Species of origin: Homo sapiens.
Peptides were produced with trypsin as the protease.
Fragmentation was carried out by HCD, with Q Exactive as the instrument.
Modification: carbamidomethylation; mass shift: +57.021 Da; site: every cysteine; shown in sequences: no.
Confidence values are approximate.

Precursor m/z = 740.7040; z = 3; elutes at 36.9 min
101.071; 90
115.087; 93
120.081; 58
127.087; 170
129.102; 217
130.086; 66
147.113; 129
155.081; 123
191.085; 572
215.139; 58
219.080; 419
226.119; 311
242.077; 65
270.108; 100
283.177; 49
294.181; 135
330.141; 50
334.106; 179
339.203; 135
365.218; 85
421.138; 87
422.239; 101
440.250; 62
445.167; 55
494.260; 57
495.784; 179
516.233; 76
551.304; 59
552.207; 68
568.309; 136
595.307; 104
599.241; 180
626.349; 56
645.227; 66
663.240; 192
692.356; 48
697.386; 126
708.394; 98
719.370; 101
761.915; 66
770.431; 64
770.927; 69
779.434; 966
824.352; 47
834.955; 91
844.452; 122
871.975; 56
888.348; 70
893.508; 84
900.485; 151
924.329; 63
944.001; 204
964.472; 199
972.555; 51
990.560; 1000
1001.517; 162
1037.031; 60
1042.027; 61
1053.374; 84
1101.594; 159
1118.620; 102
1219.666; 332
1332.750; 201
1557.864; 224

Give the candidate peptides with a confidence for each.
- M[Oxidation]ADSGGQPQLTQPGKLTEAFK | 99%

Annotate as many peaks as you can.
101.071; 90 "immonium Q"
115.087; 93 "?"
120.081; 58 "immonium F"
127.087; 170 "?"
129.102; 217 "y1-H2O"
130.086; 66 "y1-NH3"
147.113; 129 "y1"
155.081; 123 "b2-CH4SO"
191.085; 572 "a2"
215.139; 58 "int. LT"
219.080; 419 "b2"
226.119; 311 "int. QP"
242.077; 65 "?"
270.108; 100 "b3-CH4SO"
283.177; 49 "int. PGK"
294.181; 135 "y2"
330.141; 50 "int. SGGQ"
334.106; 179 "b3"
339.203; 135 "int. PQL"
365.218; 85 "y3"
421.138; 87 "b4"
422.239; 101 "?"
440.250; 62 "int. PQLT"
445.167; 55 "?"
494.260; 57 "y4"
495.784; 179 "y9^2"
516.233; 76 "?"
551.304; 59 "y10-NH3^2"
552.207; 68 "?"
568.309; 136 "int. PQLTQ"
595.307; 104 "y5"
599.241; 180 "b7-CH4SO"
626.349; 56 "int. PGKLTE"
645.227; 66 "b7-H2O"
663.240; 192 "b7"
692.356; 48 "?"
697.386; 126 "?"
708.394; 98 "y6"
719.370; 101 "parent-CH4SO^3"
761.915; 66 "?"
770.431; 64 "y14-H2O^2"
770.927; 69 "y14-NH3^2"
779.434; 966 "y14^2"
824.352; 47 "b9-CH4SO"
834.955; 91 "y15-NH3^2"
844.452; 122 "?"
871.975; 56 "y16^2"
888.348; 70 "b9"
893.508; 84 "y8"
900.485; 151 "y17^2"
924.329; 63 "?"
944.001; 204 "y18^2"
964.472; 199 "?"
972.555; 51 "y9-H2O"
990.560; 1000 "y9"
1001.517; 162 "y19^2"
1037.031; 60 "y20^2"
1042.027; 61 "?"
1053.374; 84 "?"
1101.594; 159 "y10-NH3"
1118.620; 102 "y10"
1219.666; 332 "y11"
1332.750; 201 "y12"
1557.864; 224 "y14"

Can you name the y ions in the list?
y1, y2, y3, y4, y5, y6, y8, y9, y10, y11, y12, y14, y16, y17, y18, y19 and y20.

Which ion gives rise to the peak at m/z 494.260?
The signal at m/z 494.260 corresponds to y4, namely the last 4 residues (EAFK), charge 1+.